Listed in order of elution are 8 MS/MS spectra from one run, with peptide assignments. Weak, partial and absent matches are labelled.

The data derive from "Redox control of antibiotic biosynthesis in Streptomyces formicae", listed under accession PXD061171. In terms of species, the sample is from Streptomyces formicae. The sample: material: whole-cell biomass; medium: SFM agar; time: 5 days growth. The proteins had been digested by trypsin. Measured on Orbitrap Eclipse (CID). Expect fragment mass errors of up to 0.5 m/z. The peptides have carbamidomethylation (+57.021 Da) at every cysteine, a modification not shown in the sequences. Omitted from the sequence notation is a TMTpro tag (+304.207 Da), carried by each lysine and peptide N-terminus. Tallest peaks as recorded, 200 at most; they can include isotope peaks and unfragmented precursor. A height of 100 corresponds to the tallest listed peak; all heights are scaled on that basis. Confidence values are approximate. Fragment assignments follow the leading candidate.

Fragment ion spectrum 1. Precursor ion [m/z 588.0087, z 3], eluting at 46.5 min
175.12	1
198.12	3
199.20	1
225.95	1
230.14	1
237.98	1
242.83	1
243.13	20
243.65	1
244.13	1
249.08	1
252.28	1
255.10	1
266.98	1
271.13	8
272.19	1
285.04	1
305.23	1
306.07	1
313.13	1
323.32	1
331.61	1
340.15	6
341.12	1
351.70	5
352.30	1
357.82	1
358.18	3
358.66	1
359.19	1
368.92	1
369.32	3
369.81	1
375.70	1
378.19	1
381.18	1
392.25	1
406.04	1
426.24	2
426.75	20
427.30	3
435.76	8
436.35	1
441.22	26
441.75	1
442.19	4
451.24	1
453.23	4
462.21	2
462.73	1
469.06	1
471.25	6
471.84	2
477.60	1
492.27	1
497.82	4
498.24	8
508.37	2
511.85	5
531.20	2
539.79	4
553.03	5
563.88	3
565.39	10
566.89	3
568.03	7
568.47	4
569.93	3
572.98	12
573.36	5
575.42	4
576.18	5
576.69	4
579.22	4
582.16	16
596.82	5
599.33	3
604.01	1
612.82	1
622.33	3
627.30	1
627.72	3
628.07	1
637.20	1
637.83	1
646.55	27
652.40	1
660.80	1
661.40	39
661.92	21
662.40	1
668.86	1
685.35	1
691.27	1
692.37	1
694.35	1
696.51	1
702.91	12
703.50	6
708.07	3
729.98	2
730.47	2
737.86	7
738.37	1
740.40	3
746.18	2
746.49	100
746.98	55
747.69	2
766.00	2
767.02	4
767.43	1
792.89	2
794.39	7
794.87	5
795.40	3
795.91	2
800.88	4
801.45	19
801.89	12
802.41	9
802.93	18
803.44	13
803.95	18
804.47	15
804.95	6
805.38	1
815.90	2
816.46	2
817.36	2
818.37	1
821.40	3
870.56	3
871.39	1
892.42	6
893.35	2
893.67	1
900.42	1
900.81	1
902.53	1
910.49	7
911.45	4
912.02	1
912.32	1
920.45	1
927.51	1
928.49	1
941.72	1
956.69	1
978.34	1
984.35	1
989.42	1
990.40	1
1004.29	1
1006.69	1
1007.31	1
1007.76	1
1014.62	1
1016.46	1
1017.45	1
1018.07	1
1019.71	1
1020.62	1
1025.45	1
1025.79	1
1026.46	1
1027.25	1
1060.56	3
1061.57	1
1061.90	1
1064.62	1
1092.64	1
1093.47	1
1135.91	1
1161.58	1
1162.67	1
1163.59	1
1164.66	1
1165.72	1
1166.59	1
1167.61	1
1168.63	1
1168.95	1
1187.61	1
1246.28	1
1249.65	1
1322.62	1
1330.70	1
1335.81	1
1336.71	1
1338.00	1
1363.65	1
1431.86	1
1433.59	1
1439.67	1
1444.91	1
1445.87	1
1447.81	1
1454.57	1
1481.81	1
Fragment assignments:
y(3)	441.22
y(6)	740.40
y(8)	910.49
b(1)^2	369.32
b(2)^2	426.75
b(4)^2	511.85
b(5)^2	568.47
b(7)^2	661.40
b(9)^2	794.39
p-18^3	582.16
y(8) M+1	911.45
Possible sequences:
- KDAVLADHER [99%]
Error: +0.7 ppm
Intensity explained: 17%
From protein: Lipoprotein (KY5_3823, A0A291QAW0)
Location: 87-96
Residues whose order the peaks leave open: A3-V4, A6-D7, H8-E9

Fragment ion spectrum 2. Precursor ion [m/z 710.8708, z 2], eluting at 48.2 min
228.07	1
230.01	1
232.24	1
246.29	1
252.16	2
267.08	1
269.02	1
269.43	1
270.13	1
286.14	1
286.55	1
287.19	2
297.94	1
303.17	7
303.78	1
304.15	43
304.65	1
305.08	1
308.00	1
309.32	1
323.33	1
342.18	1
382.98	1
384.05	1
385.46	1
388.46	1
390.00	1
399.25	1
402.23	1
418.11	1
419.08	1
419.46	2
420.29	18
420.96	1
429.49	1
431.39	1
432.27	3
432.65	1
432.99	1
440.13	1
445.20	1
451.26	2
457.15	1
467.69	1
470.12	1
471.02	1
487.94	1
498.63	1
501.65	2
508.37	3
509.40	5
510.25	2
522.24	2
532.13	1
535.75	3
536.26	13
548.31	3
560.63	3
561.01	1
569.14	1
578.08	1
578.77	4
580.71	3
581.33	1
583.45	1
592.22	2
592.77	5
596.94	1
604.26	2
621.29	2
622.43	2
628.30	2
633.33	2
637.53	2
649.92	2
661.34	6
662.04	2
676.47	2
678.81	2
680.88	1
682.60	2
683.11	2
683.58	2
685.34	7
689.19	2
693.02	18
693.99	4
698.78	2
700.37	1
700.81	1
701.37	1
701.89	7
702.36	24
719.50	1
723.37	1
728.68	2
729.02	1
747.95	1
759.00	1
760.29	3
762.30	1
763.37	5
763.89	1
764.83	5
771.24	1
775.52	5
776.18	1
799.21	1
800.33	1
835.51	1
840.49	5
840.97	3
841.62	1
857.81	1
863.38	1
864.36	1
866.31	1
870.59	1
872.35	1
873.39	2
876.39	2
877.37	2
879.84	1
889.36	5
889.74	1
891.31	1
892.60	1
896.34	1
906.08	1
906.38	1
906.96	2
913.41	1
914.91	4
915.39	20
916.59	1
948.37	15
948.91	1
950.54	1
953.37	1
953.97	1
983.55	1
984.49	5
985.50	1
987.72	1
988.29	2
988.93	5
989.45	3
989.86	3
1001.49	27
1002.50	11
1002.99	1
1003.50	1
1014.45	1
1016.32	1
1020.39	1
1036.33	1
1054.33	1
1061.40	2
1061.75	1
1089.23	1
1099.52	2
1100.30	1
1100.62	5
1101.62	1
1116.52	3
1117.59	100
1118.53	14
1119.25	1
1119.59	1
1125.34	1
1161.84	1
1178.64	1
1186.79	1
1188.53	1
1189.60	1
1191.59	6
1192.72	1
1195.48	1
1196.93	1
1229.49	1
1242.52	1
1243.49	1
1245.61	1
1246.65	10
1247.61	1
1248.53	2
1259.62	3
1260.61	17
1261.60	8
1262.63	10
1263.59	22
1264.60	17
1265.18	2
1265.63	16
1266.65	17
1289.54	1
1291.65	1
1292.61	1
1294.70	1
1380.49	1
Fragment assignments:
y(2)	304.15
y(6)	760.29
y(8)	1001.49
b(1)	420.29
b(2)	548.31
b(3)	661.34
b(4)	775.52
b(5)	889.36
b(7)	1117.59
b(8)	1246.65
y(2)-17	287.19
y(5)-18	628.30
b(7)-17	1100.62
a(3)	633.33
p-18^2	701.89
b(7)-17 M+1	1101.62
b(7) M+1	1118.53
b(8) M+1	1247.61
Possible sequences:
- DQINNLDER [65%]
- DQINNIDER [30%]

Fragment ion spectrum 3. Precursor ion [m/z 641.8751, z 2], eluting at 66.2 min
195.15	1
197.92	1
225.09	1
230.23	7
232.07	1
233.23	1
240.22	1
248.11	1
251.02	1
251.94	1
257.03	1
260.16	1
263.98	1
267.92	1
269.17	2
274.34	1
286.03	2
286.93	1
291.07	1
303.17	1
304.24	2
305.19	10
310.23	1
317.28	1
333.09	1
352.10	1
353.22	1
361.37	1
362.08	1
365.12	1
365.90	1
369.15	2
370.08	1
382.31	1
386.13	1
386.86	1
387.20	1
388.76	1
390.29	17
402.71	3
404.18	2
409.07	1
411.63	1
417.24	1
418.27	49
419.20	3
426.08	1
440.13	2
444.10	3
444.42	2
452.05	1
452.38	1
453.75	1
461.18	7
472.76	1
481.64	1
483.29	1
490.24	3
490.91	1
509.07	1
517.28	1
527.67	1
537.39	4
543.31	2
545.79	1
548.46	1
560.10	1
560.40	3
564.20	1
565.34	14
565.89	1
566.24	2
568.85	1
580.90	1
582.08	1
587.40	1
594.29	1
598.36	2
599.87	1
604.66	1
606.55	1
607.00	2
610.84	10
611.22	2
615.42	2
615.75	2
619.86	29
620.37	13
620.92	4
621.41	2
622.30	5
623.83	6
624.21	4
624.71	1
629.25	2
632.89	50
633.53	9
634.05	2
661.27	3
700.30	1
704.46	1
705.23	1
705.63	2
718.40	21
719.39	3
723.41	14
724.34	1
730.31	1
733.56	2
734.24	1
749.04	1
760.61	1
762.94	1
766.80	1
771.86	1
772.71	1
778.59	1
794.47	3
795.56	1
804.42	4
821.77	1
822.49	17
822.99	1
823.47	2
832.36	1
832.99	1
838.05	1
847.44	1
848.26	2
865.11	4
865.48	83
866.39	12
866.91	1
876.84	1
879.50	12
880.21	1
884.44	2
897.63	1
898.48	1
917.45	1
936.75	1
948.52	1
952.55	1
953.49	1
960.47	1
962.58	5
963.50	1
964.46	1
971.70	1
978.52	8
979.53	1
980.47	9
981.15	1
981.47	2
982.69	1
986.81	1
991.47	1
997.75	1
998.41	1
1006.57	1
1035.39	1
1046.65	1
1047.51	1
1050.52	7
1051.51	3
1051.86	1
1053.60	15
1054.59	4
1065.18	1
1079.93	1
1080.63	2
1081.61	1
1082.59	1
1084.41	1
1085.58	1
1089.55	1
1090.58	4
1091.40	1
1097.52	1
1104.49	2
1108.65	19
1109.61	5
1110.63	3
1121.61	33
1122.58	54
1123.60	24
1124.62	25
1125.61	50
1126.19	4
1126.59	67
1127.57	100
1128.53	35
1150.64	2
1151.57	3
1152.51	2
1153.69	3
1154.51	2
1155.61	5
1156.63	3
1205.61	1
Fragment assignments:
y(3)	404.18
y(4)	461.18
y(5)	560.40
y(6)	661.27
y(7)	718.40
y(8)	865.48
b(1)	418.27
b(2)	565.34
b(3)	622.30
b(4)	723.41
b(5)	822.49
b(6)	879.50
b(7)	980.47
b(8)	1108.65
b(5)-18	804.42
b(7)-18	962.58
b(8)-18	1090.58
a(1)	390.29
a(2)	537.39
a(5)	794.47
p-18^2	632.89
b(1) M+1	419.20
y(7) M+1	719.39
b(4) M+1	724.34
y(8) M+1	866.39
b(7)-18 M+1	963.50
b(8)-18 M+1	1091.40
b(8) M+1	1109.61
Possible sequences:
- IFGTVGTQR [99%]
Error: -0.7 ppm
Intensity explained: 35%
From protein: Penicillin amidase (KY5_7669c, A0A291QME1)
Location: 525-533
Residues whose order the peaks leave open: none

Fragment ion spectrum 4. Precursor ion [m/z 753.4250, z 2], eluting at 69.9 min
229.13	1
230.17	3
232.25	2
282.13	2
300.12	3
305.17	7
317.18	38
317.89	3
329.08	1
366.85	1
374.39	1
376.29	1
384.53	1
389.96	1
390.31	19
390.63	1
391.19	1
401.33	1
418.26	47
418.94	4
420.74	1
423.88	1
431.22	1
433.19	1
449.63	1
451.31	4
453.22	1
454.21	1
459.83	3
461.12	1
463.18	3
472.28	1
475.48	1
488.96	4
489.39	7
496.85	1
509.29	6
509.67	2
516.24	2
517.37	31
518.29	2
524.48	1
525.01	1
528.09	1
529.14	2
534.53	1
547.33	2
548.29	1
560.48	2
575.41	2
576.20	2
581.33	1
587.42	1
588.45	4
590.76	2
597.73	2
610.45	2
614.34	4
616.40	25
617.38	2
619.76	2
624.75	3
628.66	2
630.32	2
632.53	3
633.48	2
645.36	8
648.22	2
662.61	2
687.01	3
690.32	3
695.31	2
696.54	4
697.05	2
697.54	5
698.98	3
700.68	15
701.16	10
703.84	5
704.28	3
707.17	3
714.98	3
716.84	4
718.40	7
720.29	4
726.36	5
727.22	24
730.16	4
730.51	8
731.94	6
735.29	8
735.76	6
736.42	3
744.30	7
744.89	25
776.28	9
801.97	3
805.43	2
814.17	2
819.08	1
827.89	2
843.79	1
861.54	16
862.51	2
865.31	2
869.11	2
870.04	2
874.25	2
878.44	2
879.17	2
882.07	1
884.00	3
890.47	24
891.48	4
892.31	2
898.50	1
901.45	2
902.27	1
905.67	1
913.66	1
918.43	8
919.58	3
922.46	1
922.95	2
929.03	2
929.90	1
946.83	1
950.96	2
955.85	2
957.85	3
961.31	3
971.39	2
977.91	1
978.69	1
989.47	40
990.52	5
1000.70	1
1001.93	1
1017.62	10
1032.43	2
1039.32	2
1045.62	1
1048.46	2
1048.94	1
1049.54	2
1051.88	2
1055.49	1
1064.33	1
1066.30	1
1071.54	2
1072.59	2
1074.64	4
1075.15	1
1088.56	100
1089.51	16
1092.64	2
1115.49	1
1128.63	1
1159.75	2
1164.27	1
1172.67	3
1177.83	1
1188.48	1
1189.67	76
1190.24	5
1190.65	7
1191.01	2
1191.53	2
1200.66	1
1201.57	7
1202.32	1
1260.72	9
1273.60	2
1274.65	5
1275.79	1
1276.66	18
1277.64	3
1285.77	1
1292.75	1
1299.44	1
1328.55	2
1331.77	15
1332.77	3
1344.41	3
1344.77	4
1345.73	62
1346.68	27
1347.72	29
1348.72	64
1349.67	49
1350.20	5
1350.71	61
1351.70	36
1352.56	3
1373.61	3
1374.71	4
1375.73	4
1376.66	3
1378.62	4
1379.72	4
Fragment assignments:
y(3)	317.18
y(7)	645.36
y(8)	776.28
y(9)	890.47
y(10)	989.47
y(11)	1088.56
b(1)	418.26
b(2)	517.37
b(3)	616.40
b(4)	730.51
b(5)	861.54
b(7)	1017.62
b(8)	1074.64
b(9)	1189.67
b(10)	1260.72
b(11)	1331.77
b(9)-17	1172.67
a(1)	390.31
b(2) M+1	518.29
b(3) M+1	617.38
b(5) M+1	862.51
y(9) M+1	891.48
y(10) M+1	990.52
y(11) M+1	1089.51
b(11) M+1	1332.77
Possible sequences:
- IVVNMGVGDAAR [99%]
Error: -0.1 ppm
Intensity explained: 39%
From protein: Large ribosomal subunit protein uL5 (rplE, A0ABY3WDW5)
Location: 39-50
Residues whose order the peaks leave open: G6-V7

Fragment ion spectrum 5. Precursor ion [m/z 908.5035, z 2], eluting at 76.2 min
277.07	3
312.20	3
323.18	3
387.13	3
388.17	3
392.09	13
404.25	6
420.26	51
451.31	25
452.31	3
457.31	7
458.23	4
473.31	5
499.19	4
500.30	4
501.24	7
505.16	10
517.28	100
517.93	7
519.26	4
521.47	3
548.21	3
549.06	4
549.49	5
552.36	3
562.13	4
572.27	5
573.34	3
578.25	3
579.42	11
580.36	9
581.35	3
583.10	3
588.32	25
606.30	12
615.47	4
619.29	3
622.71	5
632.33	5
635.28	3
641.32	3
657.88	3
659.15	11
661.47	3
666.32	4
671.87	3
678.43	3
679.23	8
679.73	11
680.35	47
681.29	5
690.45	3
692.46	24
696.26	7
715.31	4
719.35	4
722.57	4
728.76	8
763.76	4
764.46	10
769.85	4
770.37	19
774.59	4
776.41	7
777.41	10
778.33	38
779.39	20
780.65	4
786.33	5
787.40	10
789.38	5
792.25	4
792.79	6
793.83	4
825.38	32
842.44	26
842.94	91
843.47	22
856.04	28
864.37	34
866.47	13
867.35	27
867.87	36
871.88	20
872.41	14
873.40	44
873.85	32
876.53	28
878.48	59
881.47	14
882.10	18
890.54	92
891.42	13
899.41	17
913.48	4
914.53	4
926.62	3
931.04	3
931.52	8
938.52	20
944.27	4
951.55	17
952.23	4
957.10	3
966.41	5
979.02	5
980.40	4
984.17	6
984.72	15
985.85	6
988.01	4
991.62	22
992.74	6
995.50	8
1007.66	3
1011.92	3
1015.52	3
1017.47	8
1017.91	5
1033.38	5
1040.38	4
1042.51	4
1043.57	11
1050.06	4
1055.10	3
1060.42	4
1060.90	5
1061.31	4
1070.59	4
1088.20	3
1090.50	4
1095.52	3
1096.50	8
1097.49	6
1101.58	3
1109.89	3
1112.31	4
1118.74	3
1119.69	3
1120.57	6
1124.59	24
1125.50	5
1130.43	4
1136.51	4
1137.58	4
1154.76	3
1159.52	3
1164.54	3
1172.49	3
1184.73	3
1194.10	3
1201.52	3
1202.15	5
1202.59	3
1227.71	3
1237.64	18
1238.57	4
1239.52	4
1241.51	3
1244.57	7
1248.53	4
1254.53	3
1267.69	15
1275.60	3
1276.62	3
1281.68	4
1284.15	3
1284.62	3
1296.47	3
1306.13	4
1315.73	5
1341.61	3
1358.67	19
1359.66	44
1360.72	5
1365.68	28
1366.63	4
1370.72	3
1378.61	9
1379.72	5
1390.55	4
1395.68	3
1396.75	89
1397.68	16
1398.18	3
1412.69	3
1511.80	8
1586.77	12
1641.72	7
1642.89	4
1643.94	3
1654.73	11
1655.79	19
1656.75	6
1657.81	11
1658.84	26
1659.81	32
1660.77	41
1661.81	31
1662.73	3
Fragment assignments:
y(1)	451.31
y(2)	579.42
y(3)	692.46
y(5)	878.48
y(6)	991.62
y(7)	1120.57
y(8)	1267.69
y(9)	1396.75
b(1)	420.26
b(3)	696.26
b(4)	825.38
b(5)	938.52
b(6)	995.50
b(7)	1124.59
b(8)	1237.64
b(9)	1365.68
b(3)-18	678.43
a(1)	392.09
p-18^2	899.41
y(1) M+1	452.31
y(6) M+1	992.74
b(7) M+1	1125.50
b(8) M+1	1238.57
b(9) M+1	1366.63
y(9) M+1	1397.68
Possible sequences:
- DEFEIGELQK [99%]
Error: +0.7 ppm
Intensity explained: 23%
From protein: Xaa-Pro aminopeptidase (KY5_3975, A0A291QC02)
Location: 220-229
Residues whose order the peaks leave open: none

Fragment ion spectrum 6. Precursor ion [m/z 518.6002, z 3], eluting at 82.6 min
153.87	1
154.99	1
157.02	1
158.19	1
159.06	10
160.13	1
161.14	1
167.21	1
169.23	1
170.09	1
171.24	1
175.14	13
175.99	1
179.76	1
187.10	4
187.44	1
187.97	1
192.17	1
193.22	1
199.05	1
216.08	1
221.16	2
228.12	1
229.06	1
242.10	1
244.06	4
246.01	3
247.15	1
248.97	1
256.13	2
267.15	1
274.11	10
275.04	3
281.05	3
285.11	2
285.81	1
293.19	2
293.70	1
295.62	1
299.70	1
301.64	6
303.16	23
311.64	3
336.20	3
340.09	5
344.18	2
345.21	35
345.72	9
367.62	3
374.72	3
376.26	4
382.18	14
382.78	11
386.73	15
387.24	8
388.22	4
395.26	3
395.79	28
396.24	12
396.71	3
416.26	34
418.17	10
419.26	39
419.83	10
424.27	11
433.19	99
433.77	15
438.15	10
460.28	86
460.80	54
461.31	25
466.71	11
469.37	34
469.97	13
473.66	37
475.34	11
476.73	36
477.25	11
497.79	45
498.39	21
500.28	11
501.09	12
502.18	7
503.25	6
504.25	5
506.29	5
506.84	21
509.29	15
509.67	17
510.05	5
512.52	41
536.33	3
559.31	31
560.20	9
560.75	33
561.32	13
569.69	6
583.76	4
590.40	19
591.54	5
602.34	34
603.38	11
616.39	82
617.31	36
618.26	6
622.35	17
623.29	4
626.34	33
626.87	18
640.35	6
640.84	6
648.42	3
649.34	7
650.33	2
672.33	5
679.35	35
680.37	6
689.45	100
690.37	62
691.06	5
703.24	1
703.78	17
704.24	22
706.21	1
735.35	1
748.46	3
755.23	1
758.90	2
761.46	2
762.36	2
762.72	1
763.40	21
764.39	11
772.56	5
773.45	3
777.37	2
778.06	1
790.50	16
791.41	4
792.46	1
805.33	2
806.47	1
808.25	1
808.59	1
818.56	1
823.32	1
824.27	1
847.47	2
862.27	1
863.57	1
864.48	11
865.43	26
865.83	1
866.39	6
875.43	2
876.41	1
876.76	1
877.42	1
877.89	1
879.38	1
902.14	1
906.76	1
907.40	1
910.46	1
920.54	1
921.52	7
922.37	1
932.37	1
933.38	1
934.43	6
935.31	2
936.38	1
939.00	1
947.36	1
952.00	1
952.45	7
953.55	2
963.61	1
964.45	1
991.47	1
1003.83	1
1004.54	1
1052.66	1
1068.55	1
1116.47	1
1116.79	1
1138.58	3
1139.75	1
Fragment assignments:
y(1)	175.14
y(2)	303.16
y(3)	416.26
y(4)	602.34
y(4)^2	301.64
y(5)	689.45
y(5)^2	345.21
y(6)^2	438.15
y(7)^2	466.71
b(3)	622.35
b(4)	679.35
b(5)	865.43
b(5)^2	433.19
b(6)	952.45
b(6)^2	476.73
b(7)	1138.58
b(8)^2	626.34
y(5)-17	672.33
b(2)-18	475.34
b(5)-18^2	424.27
b(6)-18	934.43
b(7)-18^2	560.75
p-18^3	512.52
W immonium	159.06
y(4) M+1	603.38
b(3) M+1	623.29
b(4) M+1	680.37
b(6)-18 M+1	935.31
b(6) M+1	953.55
b(7) M+1	1139.75
Possible sequences:
- MGEGWSWIQR [99%]
Error: +0.4 ppm
Intensity explained: 36%
Residues whose order the peaks leave open: M1-E3

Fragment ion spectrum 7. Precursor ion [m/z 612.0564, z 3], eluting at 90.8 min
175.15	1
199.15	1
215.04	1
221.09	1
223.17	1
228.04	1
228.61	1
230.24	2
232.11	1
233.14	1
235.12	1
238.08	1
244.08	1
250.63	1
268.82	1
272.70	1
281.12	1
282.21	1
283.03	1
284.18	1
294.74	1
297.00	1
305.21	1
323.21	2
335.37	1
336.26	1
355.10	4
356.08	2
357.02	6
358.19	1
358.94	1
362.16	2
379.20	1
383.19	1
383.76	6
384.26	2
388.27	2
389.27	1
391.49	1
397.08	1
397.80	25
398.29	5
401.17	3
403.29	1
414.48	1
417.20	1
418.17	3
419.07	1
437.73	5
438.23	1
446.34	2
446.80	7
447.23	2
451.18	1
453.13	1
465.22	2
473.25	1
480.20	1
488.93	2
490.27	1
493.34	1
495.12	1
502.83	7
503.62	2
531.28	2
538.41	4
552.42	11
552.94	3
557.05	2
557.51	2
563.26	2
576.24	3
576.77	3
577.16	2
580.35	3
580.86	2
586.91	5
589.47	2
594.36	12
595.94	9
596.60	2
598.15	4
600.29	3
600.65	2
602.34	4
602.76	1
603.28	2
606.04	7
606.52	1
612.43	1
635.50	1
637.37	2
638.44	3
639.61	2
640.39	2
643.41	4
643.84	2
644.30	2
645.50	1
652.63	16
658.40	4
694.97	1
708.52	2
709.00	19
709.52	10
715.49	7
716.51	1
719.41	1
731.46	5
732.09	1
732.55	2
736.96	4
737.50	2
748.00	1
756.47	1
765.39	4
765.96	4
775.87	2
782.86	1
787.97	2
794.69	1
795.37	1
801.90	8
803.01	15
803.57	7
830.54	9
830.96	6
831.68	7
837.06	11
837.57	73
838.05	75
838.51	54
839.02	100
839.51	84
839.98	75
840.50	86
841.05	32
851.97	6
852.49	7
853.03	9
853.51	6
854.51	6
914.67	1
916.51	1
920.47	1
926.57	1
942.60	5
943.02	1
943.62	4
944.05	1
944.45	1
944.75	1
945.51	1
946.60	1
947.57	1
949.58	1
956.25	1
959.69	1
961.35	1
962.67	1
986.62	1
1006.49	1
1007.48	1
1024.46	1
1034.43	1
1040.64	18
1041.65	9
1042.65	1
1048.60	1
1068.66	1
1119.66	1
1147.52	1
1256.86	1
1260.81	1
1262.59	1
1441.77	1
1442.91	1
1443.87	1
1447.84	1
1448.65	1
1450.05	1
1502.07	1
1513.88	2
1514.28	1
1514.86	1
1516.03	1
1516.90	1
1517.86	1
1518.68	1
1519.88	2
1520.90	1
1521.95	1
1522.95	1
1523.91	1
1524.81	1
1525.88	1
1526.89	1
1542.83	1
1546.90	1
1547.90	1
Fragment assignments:
y(3)	418.17
y(4)	531.28
y(6)	731.46
y(9)	1040.64
y(10)^2	736.96
b(2)^2	397.80
b(4)^2	502.83
b(5)^2	552.42
b(6)^2	595.94
b(7)^2	652.63
b(8)^2	709.00
b(9)^2	801.90
y(3)-17	401.17
y(7) or b(10)^2	830.54
y(3) M+1	419.07
y(9) M+1	1041.65
Possible sequences:
- GKPLVSILWGR [90%]
Error: -0.7 ppm
Intensity explained: 14%
From protein: Uracil-DNA glycosylase (ung, A0A291Q3C2)
Location: 160-170
Residues whose order the peaks leave open: P3-L4, G10-R11

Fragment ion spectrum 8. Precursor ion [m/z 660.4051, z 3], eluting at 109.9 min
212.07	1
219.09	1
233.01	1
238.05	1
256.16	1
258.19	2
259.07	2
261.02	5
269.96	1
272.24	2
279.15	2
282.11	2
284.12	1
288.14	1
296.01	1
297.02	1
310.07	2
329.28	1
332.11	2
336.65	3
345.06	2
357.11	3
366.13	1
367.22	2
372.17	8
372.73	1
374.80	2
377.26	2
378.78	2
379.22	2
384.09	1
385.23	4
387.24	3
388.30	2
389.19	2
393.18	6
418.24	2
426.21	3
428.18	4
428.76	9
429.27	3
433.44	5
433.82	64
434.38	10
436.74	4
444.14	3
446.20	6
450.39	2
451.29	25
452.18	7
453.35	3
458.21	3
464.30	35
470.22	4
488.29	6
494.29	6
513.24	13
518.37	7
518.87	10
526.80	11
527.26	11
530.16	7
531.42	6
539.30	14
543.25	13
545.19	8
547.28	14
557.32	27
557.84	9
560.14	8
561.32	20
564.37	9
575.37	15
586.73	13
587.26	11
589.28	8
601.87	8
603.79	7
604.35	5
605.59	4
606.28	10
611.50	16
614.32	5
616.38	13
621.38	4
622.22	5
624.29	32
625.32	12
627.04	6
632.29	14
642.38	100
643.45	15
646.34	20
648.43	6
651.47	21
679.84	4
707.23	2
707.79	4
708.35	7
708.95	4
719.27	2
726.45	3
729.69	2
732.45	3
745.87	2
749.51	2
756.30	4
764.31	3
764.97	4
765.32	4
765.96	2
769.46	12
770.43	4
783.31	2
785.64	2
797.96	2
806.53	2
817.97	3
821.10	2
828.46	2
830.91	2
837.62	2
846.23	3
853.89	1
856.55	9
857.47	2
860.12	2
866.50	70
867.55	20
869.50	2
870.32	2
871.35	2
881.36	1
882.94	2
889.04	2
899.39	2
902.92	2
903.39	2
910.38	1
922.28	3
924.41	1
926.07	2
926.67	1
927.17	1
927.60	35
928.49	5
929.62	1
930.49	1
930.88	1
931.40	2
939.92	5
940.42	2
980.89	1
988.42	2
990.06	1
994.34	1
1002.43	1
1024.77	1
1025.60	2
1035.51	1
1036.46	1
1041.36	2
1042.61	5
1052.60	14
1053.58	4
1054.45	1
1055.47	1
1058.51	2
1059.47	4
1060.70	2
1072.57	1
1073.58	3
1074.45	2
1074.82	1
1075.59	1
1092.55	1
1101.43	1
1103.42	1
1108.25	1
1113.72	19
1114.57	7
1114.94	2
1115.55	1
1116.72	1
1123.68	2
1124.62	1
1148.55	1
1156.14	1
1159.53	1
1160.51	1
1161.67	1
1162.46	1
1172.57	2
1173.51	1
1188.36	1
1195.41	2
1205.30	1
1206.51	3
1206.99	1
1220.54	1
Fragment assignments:
y(4)	446.20
y(7)	769.46
y(7)^2	385.23
y(8)	866.50
y(8)^2	433.82
y(9)	1052.60
y(9)^2	526.80
y(10)	1123.68
b(3)	646.34
b(5)	856.55
b(5)^2	428.76
b(6)	927.60
b(6)^2	464.30
b(7)	1113.72
b(7)^2	557.32
b(8)^2	606.28
y(7) M+1	770.43
b(5) M+1	857.47
y(8) M+1	867.55
b(6) M+1	928.49
y(9) M+1	1053.58
b(7) M+1	1114.57
y(10) M+1	1124.62
Possible sequences:
- VELPIAWPPILTGIR [99%]
Error: -0.3 ppm
Intensity explained: 33%
From protein: Putative ABC transporter permease (KY5_3072, A0A291Q8G4)
Location: 128-142
Residues whose order the peaks leave open: V1-L3, P4-I5, P9-L11, T12-R15